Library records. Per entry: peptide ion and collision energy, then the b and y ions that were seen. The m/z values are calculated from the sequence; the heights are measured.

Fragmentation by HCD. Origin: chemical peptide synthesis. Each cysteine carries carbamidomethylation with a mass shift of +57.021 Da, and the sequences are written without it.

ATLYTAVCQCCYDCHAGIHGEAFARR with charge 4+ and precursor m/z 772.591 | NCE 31
173.092: 58.50 b2
175.119: 28.96 y1
286.176: 13.06 b3
310.685: 9.63 y5^2
315.167: 22.49 y8^3
403.717: 13.72 y7^2
449.239: 6.95 b4
472.246: 36.30 y8^2
494.577: 7.56 y13^3
557.299: 32.15 y10^2
587.274: 8.58 y15^3
592.818: 23.89 y11^2
620.363: 9.18 y5
621.324: 11.09 b6
640.618: 9.09 y16^3
661.347: 15.91 y12^2
693.961: 23.45 y17^3
736.648: 18.70 y18^3
741.363: 91.06 y13^2
789.991: 100.00 y19^3
798.876: 36.23 y14^2
823.014: 47.05 y20^3
823.334: 57.47 b21^3
846.693: 32.45 y21^3
847.013: 34.16 b22^3
880.375: 73.83 y22^3
934.730: 17.49 y23^3
960.423: 55.86 y16^2
1040.438: 77.69 y17^2
1104.468: 32.86 y18^2
1184.483: 82.42 y19^2
1234.017: 24.90 y20^2
1234.498: 28.34 b21^2
1269.536: 11.16 y21^2

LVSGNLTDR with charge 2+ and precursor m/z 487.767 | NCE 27
175.119: 2.85 y1
213.160: 24.34 b2
290.146: 0.74 y2
300.192: 2.01 b3
309.664: 0.31 y5^2
357.213: 0.17 b4
381.691: 1.55 y7^2
391.194: 4.38 y3
431.225: 1.97 y8^2
471.256: 0.29 b5
504.278: 2.88 y4
584.340: 0.26 b6
618.321: 2.60 y5
675.342: 7.71 y6
685.388: 0.05 b7
762.374: 100.00 y7
861.442: 5.84 y8

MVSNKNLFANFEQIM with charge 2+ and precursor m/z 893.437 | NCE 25
150.058: 15.25 y1
231.116: 27.81 b2
263.142: 43.60 y2
318.148: 7.21 b3
391.201: 23.46 y3
432.191: 4.10 b4
520.244: 8.20 y4
560.284: 28.69 b10^2
560.286: 28.69 b5
633.819: 42.55 b11^2
667.312: 7.64 y5
674.329: 12.56 b6
698.340: 52.05 b12^2
762.369: 100.00 b13^2
778.382: 5.23 y13^2
781.355: 9.64 y6
787.413: 49.83 b7
818.911: 66.75 b14^2
852.392: 9.94 y7
934.482: 54.79 b8
999.460: 10.43 y8
1005.519: 47.36 b9
1119.562: 40.09 b10
1266.630: 20.87 b11
1395.673: 27.32 b12
1523.731: 23.00 b13
1555.757: 8.15 y13

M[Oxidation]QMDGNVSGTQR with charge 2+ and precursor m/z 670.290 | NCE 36
175.119: 19.36 y1
276.101: 49.56 b2
303.178: 7.08 y2
404.225: 5.45 y3
407.142: 20.72 b3
461.247: 25.66 y4
522.169: 3.08 b4
548.279: 76.46 y5
647.347: 31.27 y6
693.233: 1.05 b6
761.390: 15.25 y7
792.302: 1.24 b7
818.411: 94.92 y8
933.438: 100.00 y9
1064.479: 98.24 y10
1192.537: 7.50 y11

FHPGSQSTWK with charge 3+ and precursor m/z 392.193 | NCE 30
147.113: 30.83 y1
285.135: 100.00 b2
333.192: 33.62 y2
382.187: 1.81 b3
434.240: 16.83 y3
439.209: 9.67 b4
521.272: 37.67 y4
526.241: 10.34 b5
654.299: 2.35 b6

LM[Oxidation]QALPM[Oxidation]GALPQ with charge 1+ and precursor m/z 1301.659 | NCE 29
147.076: 0.30 y1
244.129: 10.41 y2
261.127: 3.14 b2
357.213: 4.18 y3
389.185: 8.78 b3
460.222: 27.08 b4
485.272: 0.90 y5
573.307: 25.34 b5
632.307: 0.30 y6
670.359: 7.93 b6
729.360: 100.00 y7
817.395: 4.35 b7
842.444: 6.04 y8
874.416: 4.61 b8
913.481: 0.80 y9
945.453: 25.39 b9
1058.537: 32.57 b10
1155.590: 0.78 b11

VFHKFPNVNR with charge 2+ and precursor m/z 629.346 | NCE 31
175.119: 12.05 y1
384.203: 49.32 b3
437.748: 4.12 y7^2
506.278: 75.24 y8^2
512.298: 16.06 b4
579.812: 11.98 y9^2
599.326: 77.49 y5
659.366: 17.96 b5
746.394: 100.00 y6
874.489: 73.00 y7
1011.548: 16.59 y8

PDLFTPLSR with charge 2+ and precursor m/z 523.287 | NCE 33
175.119: 12.07 y1
213.087: 100.00 b2
326.171: 50.59 b3
417.248: 1.68 y7^2
472.288: 65.33 y4
473.239: 5.72 b4
573.336: 60.40 y5
720.404: 71.34 y6
833.488: 58.69 y7
871.456: 2.28 b8
948.515: 59.57 y8